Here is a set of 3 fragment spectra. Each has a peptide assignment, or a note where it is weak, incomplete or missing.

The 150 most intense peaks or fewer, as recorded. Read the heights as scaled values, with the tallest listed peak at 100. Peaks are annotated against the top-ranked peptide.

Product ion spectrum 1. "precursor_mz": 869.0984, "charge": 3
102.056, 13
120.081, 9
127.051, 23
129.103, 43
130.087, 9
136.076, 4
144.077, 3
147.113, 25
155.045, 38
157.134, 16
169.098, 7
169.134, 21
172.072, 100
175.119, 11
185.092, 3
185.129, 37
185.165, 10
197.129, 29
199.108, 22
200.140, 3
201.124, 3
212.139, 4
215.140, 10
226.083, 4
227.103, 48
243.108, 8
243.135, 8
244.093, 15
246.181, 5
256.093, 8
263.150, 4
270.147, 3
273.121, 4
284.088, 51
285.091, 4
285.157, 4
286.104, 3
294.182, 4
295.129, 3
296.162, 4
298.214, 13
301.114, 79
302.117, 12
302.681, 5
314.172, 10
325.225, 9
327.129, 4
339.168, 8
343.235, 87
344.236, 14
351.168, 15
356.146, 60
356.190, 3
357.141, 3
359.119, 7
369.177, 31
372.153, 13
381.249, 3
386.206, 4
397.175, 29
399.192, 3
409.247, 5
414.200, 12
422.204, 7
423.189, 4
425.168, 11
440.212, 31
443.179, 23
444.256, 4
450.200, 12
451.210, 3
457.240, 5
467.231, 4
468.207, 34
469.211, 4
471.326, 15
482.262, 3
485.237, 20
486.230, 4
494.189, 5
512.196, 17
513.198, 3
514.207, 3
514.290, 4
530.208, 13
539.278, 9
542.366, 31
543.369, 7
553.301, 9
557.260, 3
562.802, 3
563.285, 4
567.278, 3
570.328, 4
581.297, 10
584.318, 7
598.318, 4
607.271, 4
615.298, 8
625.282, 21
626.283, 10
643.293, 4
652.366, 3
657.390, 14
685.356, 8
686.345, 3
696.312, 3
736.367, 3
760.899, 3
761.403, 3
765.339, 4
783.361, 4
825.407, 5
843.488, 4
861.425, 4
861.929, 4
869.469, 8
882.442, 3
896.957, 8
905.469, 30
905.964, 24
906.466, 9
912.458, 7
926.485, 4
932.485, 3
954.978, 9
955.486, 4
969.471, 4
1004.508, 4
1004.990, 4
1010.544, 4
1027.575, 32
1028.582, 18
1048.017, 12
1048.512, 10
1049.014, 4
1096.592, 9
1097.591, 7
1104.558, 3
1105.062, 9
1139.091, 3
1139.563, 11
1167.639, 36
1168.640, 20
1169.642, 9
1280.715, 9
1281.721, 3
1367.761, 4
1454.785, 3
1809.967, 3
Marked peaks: 147.113 [y1], 246.181 [y2], 343.235 [y3], 471.326 [y4], 542.366 [y5], 657.390 [y6], 843.488 [y8], 1027.575 [y10], 514.290 [y10(2+)], 172.072 [b2], 301.114 [b3], 414.200 [b4], 485.237 [b5], 598.318 [b6], 1139.563 [b11], 129.103 [y1-H2O], 130.087 [y1-NH3], 325.225 [y3-H2O], 1010.544 [y10-NH3], 1096.592 [y11-H3PO4], 1167.639 [y12-H3PO4], 584.318 [y12-H3PO4(2+)], 1280.715 [y13-H3PO4], 1367.761 [y14-H3PO4], 1454.785 [y15-H3PO4], 155.045 [b2-NH3], 284.088 [b3-NH3], 397.175 [b4-NH3], 467.231 [b5-H2O], 468.207 [b5-NH3], 581.297 [b6-NH3], 905.469 [b9-H2O], 144.077 [a2], 273.121 [a3], 386.206 [a4], 457.240 [a5], 570.328 [a6], 157.134 [int(LA-CO)], 169.134 [int(VP-CO)], 185.092 [int(PS)], 185.129 [int(LA)], 197.129 [int(VP)], 199.108 [int(PE-CO)], 200.140 [int(AK)], 201.124 [int(SI)], 215.140 [int(EL-CO)], 226.083 [int(NE-H2O)], 227.103 [int(PE)], 243.135 [int(EL)], 244.093 [int(NE)], 296.162 [int(ELA-H2O)], 298.214 [int(LAI)], 314.172 [int(ELA)], 356.146 [int(PEE)], 381.249 [int(AIVP)], 443.179 [int(PEES)], 530.208 [int(PEESS)], 557.260 [int(PSSVDA)], 643.293 [int(PEESSI)], 102.056 [imm E], 285.091 [b3-NH3 13C], 302.117 [b3 13C], 344.236 [y3 13C], 469.211 [b5-NH3 13C], 543.369 [y5 13C], 906.466 [b9-H2O 13C], 1028.582 [y10 13C], 1097.591 [y11-H3PO4 13C], 1168.640 [y12-H3PO4 13C], 1169.642 [y12-H3PO4 13C2], 1281.721 [y13-H3PO4 13C]
Best candidate: GNELAIVPEESSIAS[Phospho]PSSVDAKPVK via the M+1 peak
Match confidence: 0.99
Calculated mass: 2603.2731 Da
Observed mass: 2604.273 Da (M+1 peak)

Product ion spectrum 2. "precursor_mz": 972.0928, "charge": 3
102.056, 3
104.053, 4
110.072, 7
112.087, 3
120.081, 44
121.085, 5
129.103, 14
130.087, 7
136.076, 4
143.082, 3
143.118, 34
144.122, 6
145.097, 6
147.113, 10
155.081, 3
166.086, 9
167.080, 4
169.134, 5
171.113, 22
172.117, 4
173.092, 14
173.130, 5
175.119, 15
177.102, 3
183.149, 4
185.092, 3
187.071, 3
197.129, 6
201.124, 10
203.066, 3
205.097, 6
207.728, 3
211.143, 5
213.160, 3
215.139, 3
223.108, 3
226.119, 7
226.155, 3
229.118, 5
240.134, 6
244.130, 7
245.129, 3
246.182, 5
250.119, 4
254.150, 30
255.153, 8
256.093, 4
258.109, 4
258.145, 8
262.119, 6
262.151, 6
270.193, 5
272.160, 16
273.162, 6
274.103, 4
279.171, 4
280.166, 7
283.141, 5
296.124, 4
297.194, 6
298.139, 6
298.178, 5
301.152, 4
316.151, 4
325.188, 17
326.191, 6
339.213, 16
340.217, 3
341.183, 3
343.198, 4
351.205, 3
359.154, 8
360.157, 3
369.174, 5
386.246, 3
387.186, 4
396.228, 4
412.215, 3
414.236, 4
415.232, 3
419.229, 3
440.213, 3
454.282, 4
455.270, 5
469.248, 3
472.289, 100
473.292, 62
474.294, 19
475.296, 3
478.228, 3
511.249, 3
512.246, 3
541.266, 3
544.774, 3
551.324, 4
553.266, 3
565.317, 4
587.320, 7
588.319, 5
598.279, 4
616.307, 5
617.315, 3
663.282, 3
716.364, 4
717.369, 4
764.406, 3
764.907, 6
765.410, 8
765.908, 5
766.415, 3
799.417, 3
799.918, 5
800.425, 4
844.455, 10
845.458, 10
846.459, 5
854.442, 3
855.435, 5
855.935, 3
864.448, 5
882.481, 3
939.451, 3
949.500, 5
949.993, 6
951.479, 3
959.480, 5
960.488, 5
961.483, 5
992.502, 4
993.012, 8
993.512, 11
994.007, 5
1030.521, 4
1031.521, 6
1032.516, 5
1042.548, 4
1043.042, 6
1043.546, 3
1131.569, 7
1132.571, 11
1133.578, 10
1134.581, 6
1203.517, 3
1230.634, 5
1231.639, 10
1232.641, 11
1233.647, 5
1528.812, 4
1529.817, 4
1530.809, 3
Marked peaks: 147.113 [y1], 246.182 [y2], 197.129 [y3(2+)], 551.324 [y5], 765.410 [y7], 951.479 [y9], 544.774 [y10(2+)], 270.193 [b2], 663.282 [b5], 129.103 [y1-H2O], 130.087 [y1-NH3], 339.213 [b3-H3PO4], 102.056 [imm E], 110.072 [imm H], 112.087 [imm R-NH3], 120.081 [imm F], 136.076 [imm Y], 121.085 [imm F 13C], 340.217 [b3-H3PO4 13C], 766.415 [y7 13C]
Best candidate: RLS[Phospho]PEPVADEEDEYDHGEVDASFVK via the M+1 peak
Match confidence: 0.65
Alternatives: RLSPEPVADEEDEY[Phospho]DHGEVDASFVK via the M+1 peak, 0.05
The doubt is over which residue is modified.
Observed mass: 2913.257 Da (M+1 peak)

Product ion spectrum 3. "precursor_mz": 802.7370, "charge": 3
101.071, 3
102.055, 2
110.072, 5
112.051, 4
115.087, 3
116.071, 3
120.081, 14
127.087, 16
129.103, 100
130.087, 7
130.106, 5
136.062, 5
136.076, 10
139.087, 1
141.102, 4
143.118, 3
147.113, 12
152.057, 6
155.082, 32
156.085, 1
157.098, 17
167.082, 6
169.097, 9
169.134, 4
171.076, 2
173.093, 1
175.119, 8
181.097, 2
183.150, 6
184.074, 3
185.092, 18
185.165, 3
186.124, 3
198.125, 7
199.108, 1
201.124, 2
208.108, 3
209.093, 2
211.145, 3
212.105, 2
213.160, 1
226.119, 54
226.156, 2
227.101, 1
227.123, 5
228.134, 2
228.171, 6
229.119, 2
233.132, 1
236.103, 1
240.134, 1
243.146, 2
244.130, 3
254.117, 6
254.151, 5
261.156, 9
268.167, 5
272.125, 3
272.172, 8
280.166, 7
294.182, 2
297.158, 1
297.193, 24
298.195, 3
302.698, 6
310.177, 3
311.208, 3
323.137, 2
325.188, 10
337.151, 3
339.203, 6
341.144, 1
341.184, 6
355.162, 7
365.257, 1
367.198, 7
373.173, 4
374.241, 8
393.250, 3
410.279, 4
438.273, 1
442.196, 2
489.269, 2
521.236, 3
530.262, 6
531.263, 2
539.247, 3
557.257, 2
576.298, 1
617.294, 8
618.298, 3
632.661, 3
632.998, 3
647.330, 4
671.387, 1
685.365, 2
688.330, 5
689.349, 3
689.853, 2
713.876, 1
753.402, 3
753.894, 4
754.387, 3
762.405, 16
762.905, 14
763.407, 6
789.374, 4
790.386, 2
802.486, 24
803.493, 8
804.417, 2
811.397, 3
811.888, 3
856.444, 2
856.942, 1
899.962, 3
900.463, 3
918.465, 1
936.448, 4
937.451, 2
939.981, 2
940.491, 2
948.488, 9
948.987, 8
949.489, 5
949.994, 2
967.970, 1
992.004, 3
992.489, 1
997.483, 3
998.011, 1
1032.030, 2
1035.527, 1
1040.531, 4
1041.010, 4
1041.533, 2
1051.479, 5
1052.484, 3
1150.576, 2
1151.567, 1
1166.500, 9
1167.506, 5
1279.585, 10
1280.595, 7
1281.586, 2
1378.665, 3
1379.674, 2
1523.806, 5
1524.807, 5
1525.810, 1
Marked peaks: 147.113 [y1], 261.156 [y2], 374.241 [y3], 489.269 [y4], 811.397 [y14(2+)], 997.483 [y18(2+)], 1041.010 [y19(2+)], 228.171 [b2], 129.103 [y1-H2O], 130.087 [y1-NH3], 243.146 [y2-H2O], 244.130 [y2-NH3], 685.365 [y12-H3PO4(2+)], 713.876 [y13-H3PO4(2+)], 1523.806 [y14-H3PO4], 762.405 [y14-H3PO4(2+)], 856.444 [y16-H3PO4(2+)], 899.962 [y17-H3PO4(2+)], 948.488 [y18-H3PO4(2+)], 992.004 [y19-H3PO4(2+)], 1040.531 [y20-H3PO4(2+)], 211.145 [b2-NH3], 101.071 [imm Q], 130.106 [y1-H2O 13C], 762.905 [y14-H3PO4(2+) 13C], 763.407 [y14-H3PO4(2+) 13C2], 856.942 [y16-H3PO4(2+) 13C], 900.463 [y17-H3PO4(2+) 13C], 948.987 [y18-H3PO4(2+) 13C], 949.489 [y18-H3PO4(2+) 13C2], 949.994 [y18-H3PO4(2+) 13C3], 1524.807 [y14-H3PO4 13C], 1525.810 [y14-H3PO4 13C2]
Best candidate: VKPSPSSTPGPMSQRVS[Phospho]LDLNK via the M+1 peak
Match confidence: 0.55
Alternatives: VKPSPSSTPGPMS[Phospho]QRVSLDLNK via the M+1 peak, 0.45
The doubt is over which residue is modified.
Observed mass: 2405.189 Da (M+1 peak)

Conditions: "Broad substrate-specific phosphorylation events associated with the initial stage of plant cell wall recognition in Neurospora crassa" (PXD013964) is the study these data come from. The analysed material came from Neurospora crassa. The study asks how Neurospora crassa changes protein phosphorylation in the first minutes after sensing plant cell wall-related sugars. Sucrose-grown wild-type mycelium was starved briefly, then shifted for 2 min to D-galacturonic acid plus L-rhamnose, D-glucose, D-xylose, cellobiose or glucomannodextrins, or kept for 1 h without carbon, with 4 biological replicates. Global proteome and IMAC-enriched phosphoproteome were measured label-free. The peptides come from proteins digested with trypsin. The instrument was Q Exactive.